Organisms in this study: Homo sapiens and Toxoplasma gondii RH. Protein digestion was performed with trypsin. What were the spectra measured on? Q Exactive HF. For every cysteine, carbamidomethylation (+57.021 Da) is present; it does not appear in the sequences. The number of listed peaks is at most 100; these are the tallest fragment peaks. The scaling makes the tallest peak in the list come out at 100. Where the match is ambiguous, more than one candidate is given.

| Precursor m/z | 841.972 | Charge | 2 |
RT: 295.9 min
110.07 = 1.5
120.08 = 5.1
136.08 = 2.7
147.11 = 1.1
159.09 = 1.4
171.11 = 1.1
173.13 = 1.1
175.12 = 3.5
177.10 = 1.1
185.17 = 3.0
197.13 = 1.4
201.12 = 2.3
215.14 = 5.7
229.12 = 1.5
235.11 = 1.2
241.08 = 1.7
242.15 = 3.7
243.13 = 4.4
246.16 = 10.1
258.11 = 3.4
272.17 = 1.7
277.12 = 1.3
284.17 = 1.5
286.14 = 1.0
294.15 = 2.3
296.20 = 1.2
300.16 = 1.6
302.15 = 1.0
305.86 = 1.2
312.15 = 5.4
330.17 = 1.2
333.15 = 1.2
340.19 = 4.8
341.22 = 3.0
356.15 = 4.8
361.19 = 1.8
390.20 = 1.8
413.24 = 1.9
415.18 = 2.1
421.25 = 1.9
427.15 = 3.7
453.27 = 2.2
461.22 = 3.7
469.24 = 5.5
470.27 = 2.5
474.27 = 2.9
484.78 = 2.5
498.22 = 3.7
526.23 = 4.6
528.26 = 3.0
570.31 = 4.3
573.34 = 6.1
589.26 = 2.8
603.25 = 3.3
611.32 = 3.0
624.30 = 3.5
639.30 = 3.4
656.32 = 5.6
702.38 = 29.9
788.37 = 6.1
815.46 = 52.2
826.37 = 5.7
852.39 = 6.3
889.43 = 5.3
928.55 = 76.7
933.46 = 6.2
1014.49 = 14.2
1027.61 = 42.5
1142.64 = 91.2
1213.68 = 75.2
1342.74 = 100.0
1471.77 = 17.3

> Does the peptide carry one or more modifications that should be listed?
No, there is none to report.

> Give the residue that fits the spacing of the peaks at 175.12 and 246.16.
The residue matching the gap of 71.04 is alanine (A), residue mass 71.04.

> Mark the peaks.
175.12 y1 +R, 246.16 y2 +A, 361.19 y3 +D, 474.27 y4 +L, 573.34 y5 +V, 702.38 y6 +E, 815.46 y7 +I, 928.55 y8 +I, 1027.61 y9 +V, 1142.64 y10 +D, 1213.68 y11 +A, 1342.74 y12 +E, 341.22 b3 +VLQ, 470.27 b4 +E, 656.32 b6 +AD, 639.30 b6-NH3, 185.17 a2, 201.12 int(EV-CO), 215.14 int(IE-CO), 229.12 int(EV), 242.15 int(LQ), 243.13 int(IE), 258.11 int(QE), 286.14 int(ADV), 300.16 int(LDA), 415.18 int(EADV)

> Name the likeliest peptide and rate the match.
  VLQEADVIIEVLDAR (99%)

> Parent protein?
GTPase domain containing protein (BN1205_045930, A0A0F7UUE0, Toxoplasma gondii), residues 175 to 189 (not unique: other genes encoding it, 1).

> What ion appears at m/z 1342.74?
m/z: 1342.74 | Ion: y12 | Description: the last 12 residues (EADVIIEVLDAR), charge 1+

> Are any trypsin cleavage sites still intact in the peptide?
No site was missed.

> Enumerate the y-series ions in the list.
y1, y2, y3, y4, y5, y6, y7, y8, y9, y10, y11 and y12.